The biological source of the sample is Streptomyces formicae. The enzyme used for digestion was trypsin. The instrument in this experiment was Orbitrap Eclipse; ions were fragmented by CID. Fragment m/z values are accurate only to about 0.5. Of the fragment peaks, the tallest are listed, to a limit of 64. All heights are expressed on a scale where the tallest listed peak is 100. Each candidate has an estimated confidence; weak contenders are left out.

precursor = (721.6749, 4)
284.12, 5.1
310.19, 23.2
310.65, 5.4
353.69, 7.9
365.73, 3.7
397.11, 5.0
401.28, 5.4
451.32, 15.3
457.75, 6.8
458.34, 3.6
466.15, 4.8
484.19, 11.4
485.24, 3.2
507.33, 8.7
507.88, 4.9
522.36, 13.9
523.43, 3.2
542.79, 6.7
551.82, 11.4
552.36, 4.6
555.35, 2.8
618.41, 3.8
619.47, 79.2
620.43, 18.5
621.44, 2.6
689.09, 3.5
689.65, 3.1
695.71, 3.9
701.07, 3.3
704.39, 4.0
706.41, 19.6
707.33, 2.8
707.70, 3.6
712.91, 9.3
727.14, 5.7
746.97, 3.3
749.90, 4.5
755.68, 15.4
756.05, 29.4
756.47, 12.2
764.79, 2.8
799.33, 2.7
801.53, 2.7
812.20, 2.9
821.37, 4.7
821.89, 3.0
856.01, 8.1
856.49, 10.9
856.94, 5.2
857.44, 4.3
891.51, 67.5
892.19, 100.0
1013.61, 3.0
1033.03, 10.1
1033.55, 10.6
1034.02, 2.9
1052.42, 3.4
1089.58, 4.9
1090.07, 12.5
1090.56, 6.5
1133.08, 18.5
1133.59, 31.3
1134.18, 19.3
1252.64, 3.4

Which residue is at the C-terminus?
Lysine, i.e. K.

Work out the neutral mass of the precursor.
The expression (m/z − 1.00728) × 4 evaluates to 2882.670 Da.

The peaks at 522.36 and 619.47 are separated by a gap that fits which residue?
The spacing comes out at 97.11. That corresponds to proline (P), residue mass 97.05.

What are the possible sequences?
(tmtpro)-IIQAALVPDRTDLAPGELSPAK(tmtpro)
ID confidence: 99%

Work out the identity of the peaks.
y3++ (310.19) | y1 (451.32) | b7++ (507.33) | y2 (522.36) | y2 isotope (523.43) | y8++ (551.82) | y3 (619.47) | y3 isotope (620.43) | y4 (706.41) | y4 isotope (707.33) | b13++ (856.49) | b14++ (891.51) | b7 (1013.61) | b17++ or y17-H2O++ (1033.03) | b18++ (1090.07) | b19++ (1133.59)

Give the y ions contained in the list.
y1, y2, y3, y4 and y8.

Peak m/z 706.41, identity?
m/z 706.41, ion y4, the last 4 residues (SPAK), charge 1+.

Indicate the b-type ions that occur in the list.
b7, b13, b14, b18 and b19.

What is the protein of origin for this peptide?
Methionyl-tRNA formyltransferase (fmt, A0A291Q3C6), residues 245 to 266.